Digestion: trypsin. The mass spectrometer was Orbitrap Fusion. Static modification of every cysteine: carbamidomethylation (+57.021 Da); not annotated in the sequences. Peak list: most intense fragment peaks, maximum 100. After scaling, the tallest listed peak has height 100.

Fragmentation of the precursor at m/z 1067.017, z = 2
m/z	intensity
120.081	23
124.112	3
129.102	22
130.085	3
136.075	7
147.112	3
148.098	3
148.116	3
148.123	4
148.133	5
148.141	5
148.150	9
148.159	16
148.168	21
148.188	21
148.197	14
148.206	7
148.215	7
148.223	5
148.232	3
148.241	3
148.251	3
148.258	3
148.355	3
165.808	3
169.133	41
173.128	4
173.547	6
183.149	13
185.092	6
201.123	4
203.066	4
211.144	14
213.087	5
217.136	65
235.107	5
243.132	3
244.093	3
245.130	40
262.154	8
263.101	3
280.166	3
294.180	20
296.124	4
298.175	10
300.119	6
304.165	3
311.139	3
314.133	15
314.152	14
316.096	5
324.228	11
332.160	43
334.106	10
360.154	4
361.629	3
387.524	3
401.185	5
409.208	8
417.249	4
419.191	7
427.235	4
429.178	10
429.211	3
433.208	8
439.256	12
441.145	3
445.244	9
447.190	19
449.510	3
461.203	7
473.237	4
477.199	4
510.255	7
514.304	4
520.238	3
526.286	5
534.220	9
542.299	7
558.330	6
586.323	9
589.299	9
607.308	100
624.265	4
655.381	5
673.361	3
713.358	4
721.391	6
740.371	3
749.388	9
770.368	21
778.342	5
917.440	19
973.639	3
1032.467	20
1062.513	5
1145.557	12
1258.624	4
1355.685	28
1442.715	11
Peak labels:
- immonium F, 120.08
- y1-H2O, 129.10
- y1-NH3, 130.09
- immonium Y, 136.08
- y1, 147.11
- PI-CO internal, 183.15
- SP internal, 185.09
- SD internal, 203.07
- PI internal, 211.14
- DP internal, 213.09
- a2, 217.14
- FS internal, 235.11
- b2, 245.13
- DF internal, 263.10
- SPI-H2O internal, 280.17
- y2, 294.18
- PTD-H2O internal, 296.12
- SPI internal, 298.18
- SDP internal, 300.12
- a3, 304.17
- FY internal, 311.14
- PTD internal, 314.13
- b3-H2O, 314.15
- MSD-H2O internal, 316.10
- PII internal, 324.23
- b3, 332.16
- MSD internal, 334.11
- DPF internal, 360.15
- y3, 409.21
- b4-H2O, 429.18
- PFSP internal, 429.21
- PIID internal, 439.26
- FSPI internal, 445.24
- b4, 447.19
- PTDF internal, 461.20
- YPTD internal, 477.20
- y4, 510.26
- PFSPI internal, 542.30
- PIIDF internal, 586.32
- y5-H2O, 589.30
- y5, 607.31
- PFSPII internal, 655.38
- PIIDFY internal, 749.39
- y6, 770.37
- b7, 778.34
- y7, 917.44
- y8, 1032.47
- y9, 1145.56
- y10, 1258.62
- y11, 1355.69
- y12, 1442.72
Match: LMSDPFSPIIDFYPTDFK, 99%
PTMs: none
Molecular formula: C102H145N19O29S
Bond coverage: 15 of 17
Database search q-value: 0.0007
Observed mass: 2132.019 Da
Order not fixed by the main ion series: L1-M2, P5-F6